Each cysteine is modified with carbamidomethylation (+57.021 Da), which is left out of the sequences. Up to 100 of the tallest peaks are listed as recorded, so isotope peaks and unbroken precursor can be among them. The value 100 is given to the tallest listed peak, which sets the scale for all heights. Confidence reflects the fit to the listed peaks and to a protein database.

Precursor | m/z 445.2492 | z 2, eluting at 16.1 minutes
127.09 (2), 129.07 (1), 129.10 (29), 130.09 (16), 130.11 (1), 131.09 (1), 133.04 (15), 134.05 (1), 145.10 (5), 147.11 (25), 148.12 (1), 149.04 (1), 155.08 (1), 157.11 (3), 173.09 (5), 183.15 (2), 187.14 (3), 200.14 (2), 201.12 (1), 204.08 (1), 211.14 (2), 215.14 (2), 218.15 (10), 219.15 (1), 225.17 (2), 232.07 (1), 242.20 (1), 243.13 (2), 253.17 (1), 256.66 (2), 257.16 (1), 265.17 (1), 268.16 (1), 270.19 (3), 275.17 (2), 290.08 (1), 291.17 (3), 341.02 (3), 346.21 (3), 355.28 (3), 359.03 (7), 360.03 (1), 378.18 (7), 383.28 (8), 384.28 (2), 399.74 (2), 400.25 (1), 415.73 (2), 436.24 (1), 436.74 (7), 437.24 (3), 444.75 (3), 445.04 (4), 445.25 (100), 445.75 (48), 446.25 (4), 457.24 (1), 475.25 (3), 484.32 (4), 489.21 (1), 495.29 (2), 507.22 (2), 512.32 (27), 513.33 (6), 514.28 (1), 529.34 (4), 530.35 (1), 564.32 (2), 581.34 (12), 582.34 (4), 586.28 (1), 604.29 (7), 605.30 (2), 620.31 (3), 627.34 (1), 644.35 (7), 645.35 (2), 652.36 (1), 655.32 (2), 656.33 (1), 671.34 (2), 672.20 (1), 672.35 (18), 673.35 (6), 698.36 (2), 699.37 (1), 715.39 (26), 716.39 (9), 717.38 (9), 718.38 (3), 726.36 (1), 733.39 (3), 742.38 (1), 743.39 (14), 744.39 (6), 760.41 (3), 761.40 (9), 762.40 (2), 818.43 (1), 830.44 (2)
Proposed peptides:
* RIIECAK - 0.99
Calculated monoisotopic mass: 888.4851 Da
Precursor error: -1.4 ppm
Intensity explained: 76%
Cleavages seen: 6 of 6
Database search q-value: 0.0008
Source protein: Biotin carboxylase (lpg2664, Q5ZS55)
Location: 64-70
Taxon: Legionella pneumophila
Measured neutral mass: 888.484 Da
Residues whose order the peaks leave open: none
Fragment ions: 129.10 is y1-H2O, 130.09 is y1-NH3, 130.11 is y1-H2O isotope, 131.09 is y1-NH3 isotope, 133.04 is imm(C(cam)), 134.05 is imm(C(cam)) isotope, 147.11 is y1, 148.12 is y1 isotope, 200.14 is y2-H2O, 201.12 is y2-NH3, 204.08 is internal CA-CO, 215.14 is internal IE-CO, 218.15 is y2, 219.15 is y2 isotope, 232.07 is internal CA, 242.20 is a2, 243.13 is internal IE, 253.17 is b2-NH3, 256.66 is b4++, 257.16 is b4++ isotope, 270.19 is b2, 355.28 is a3, 378.18 is y3, 383.28 is b3, 384.28 is b3 isotope, 436.74 is parent-NH3++, 437.24 is parent-NH3++ isotope, 445.25 is parent++, 445.75 is parent++ isotope, 446.25 is parent++ 2nd isotope, 484.32 is a4, 489.21 is y4-H2O, 495.29 is b4-NH3, 507.22 is y4, 512.32 is b4, 513.33 is b4 isotope, 620.31 is y5, 644.35 is a5, 645.35 is a5 isotope, 655.32 is b5-NH3, 672.35 is b5, 673.35 is b5 isotope, 715.39 is a6, 716.39 is a6 isotope, 726.36 is b6-NH3, 733.39 is y6, 743.39 is b6, 744.39 is b6 isotope

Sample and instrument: Species in the dataset: Legionella pneumophila subsp. pneumophila and Legionella pneumophila subsp. pneumophila str. Philadelphia 1. Conditions of this sample: strain: Philadelphia 1 (ATCC 33152); extract: StrepXT affinity purification, SDS-PAGE gel band. Protein cleavage by trypsin. Data were collected on Orbitrap Exploris 240.